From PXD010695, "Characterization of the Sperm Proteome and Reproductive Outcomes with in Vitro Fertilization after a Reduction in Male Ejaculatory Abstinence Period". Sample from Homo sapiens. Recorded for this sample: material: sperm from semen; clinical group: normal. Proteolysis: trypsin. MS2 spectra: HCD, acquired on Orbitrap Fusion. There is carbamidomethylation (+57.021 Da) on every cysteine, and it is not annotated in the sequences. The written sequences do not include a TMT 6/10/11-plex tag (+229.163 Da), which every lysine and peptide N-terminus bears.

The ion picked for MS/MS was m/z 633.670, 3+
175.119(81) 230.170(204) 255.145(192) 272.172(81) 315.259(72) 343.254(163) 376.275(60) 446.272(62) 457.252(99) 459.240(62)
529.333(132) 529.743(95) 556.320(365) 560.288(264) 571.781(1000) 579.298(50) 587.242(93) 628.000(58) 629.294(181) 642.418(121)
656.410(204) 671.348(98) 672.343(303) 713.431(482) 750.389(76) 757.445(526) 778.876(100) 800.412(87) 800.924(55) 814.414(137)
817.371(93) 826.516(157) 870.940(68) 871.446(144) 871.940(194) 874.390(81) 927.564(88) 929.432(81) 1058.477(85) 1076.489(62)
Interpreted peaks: y(1) 175.119; y(2) 272.172; y(4) 457.252; y(5) 556.320; y(6) 671.348; y(8) 929.432; y(10)^2+ 571.781; y(11)^2+ 629.294; y(13)^2+ 778.876; b(1) 343.254; b(2) 529.333; b(3) 642.418; b(4) 757.445; b(9)^2+ 672.343; b(11)^2+ 750.389; b(12)^2+ 814.414; y(2)-NH3 255.145; a(1) 315.259; intact tag 230.170
Top hit: IWLN[Deamidated]GREEDVGQPR (prob. 0.99)
Mods: deamidation on N4
Chemical formula: C80[13C]4H132N23[15N]O26
Calculated mass: 1897.9849 Da
Share of listed intensity explained: 61%
Bonds covered: 11 of 13
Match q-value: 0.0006
Organism: Homo sapiens
Precursor neutral mass: 1897.988 Da